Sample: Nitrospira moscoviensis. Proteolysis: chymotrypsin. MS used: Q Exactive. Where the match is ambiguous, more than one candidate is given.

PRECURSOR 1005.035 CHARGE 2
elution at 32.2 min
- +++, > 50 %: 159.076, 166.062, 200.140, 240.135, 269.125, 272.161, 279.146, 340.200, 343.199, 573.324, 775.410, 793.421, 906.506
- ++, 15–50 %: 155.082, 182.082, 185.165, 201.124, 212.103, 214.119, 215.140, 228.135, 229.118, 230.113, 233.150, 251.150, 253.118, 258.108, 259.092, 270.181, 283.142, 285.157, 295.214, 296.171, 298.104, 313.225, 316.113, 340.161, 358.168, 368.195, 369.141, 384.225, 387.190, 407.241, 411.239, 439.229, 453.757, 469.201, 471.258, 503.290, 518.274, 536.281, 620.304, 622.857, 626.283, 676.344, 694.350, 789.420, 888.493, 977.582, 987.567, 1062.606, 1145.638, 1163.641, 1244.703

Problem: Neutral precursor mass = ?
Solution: Subtract 1.00728 from the m/z and multiply the result by 2: 2008.055 Da.

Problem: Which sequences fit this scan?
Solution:
#1 (fo)-HLKEGTVLVGTVEEGAAGTL, fairly high, 90%

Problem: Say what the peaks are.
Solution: 233.150 y2+, 166.062 b1+, 279.146 b2+, 407.241 b3+, 536.281 b4+, 694.350 b6+, 793.421 b7+, 906.506 b8+, 1062.606 b10+, 1163.641 b11+, 789.420 b15++, 215.140 y2-H2O+, 272.161 y3-H2O+, 343.199 y4-H2O+, 471.258 y6-H2O+, 518.274 b4-H2O+, 676.344 b6-H2O+, 775.410 b7-H2O+, 888.493 b8-H2O+, 987.567 b9-H2O+, 1145.638 b11-H2O+, 573.324 b11-H2O++, 1244.703 b12-H2O+, 622.857 b12-H2O++, 251.150 a2+, 159.076 internal GT, 201.124 internal TV, 212.103 internal AGT-H2O, 229.118 internal VE, 230.113 internal AGT, 258.108 internal EGA, 259.092 internal EE, 270.181 internal LVG, 298.104 internal EEG-H2O, 316.113 internal EEG, 387.190 internal EGTV

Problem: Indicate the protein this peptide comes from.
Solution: DUF481 domain-containing protein (NITMOv2_0200, A0A0K2G6T4), residues 80 to 99.

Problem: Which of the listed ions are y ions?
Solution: y2.